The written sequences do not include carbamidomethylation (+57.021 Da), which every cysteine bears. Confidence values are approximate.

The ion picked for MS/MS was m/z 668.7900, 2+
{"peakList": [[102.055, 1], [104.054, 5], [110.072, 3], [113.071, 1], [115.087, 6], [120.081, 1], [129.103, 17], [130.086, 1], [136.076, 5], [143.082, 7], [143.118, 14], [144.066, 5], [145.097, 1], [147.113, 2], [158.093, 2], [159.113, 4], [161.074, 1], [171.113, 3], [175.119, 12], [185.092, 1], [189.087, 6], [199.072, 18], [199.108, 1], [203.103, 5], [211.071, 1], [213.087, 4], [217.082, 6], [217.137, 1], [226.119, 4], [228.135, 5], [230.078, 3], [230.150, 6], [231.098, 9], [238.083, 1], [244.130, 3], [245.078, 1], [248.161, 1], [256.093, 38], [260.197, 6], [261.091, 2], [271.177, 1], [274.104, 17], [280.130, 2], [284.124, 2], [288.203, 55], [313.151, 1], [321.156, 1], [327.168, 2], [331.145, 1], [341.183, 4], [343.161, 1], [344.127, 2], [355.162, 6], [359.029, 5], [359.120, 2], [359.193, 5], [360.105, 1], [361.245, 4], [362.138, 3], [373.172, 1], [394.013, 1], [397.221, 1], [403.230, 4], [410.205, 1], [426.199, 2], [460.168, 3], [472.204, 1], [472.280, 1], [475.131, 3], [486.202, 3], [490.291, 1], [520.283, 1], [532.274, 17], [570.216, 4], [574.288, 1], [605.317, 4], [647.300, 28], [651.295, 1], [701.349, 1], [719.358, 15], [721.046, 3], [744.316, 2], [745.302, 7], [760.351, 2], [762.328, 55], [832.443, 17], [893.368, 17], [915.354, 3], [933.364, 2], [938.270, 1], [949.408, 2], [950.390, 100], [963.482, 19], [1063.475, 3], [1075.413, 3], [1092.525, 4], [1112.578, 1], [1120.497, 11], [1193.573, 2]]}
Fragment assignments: {"175.12": "y1+ +R", "288.20": "y2+ +I", "403.23": "y3+ +D", "532.27": "y4+ +E", "647.30": "y5+ +D", "762.33": "y6+ +N(+0.98)", "893.37": "y7+ +M", "950.39": "y8+ +G", "1063.48": "y9+ +I", "1120.50": "y10+ +G", "217.08": "b2+ +DT", "274.10": "b3+ +G", "158.09": "y1-NH3+", "271.18": "y2-NH3+", "744.32": "y6-H2O+", "745.30": "y6-NH3+", "933.36": "y8-NH3+", "199.07": "b2-H2O+", "256.09": "b3-H2O+", "426.20": "b5-H2O+", "189.09": "a2+", "143.12": "internal GI-CO", "171.11": "internal GI", "228.14": "internal GIG", "245.08": "internal DE", "360.11": "internal N(+0.98)DE", "475.13": "internal N(+0.98)DED", "102.06": "immonium E", "104.05": "immonium M"}
Likeliest peptide: DTGIGMN(+0.98)DEDIR - very strong, 99%
Modified residues: deamidation on N7
Calculated monoisotopic mass: 1335.5613 Da
Error: +3.1 ppm
Explained intensity: 64%
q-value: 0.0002
Precursor neutral mass: 1335.565 Da

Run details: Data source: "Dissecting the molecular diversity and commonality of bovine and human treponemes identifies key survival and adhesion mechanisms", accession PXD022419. Sample details: organism: Treponema phagedenis; material: cell pellet. The protease here was trypsin. Instrument: Q Exactive.